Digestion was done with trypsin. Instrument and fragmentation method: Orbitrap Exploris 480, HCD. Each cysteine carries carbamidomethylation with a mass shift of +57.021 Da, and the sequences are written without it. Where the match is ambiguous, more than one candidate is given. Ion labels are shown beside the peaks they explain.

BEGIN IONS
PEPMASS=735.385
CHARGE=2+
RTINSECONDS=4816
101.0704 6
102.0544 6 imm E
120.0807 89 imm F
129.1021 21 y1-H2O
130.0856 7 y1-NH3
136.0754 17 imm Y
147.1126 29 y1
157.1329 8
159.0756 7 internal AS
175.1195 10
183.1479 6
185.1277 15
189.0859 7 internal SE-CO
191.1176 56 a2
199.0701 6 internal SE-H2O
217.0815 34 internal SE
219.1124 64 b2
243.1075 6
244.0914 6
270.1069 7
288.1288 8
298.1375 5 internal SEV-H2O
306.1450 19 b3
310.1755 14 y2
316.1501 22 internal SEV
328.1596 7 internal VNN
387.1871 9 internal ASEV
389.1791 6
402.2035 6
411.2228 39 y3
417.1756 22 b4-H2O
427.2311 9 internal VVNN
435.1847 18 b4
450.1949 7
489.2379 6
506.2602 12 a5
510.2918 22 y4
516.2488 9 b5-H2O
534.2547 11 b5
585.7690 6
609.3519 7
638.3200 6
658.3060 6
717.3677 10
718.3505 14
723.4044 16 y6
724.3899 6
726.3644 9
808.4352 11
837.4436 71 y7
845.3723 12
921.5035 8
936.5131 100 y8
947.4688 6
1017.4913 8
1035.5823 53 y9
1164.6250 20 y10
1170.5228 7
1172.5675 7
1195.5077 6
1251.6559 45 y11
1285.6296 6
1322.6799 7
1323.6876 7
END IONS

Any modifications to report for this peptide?
No modifications to list.

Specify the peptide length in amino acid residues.
The peptide is 13 residues long.

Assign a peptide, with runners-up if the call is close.
FASEVVNNVVTYK (confidence 99%)

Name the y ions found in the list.
y1, y2, y3, y4, y6, y7, y8, y9, y10 and y11.

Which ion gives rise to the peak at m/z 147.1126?
m/z 147.1126, ion y1, the last residue (K), charge 1+.

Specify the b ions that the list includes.
b2, b3, b4 and b5.

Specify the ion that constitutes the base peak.
The signal at m/z 936.5131 is annotated y8: the last 8 residues (VNNVVTYK), charge 1+.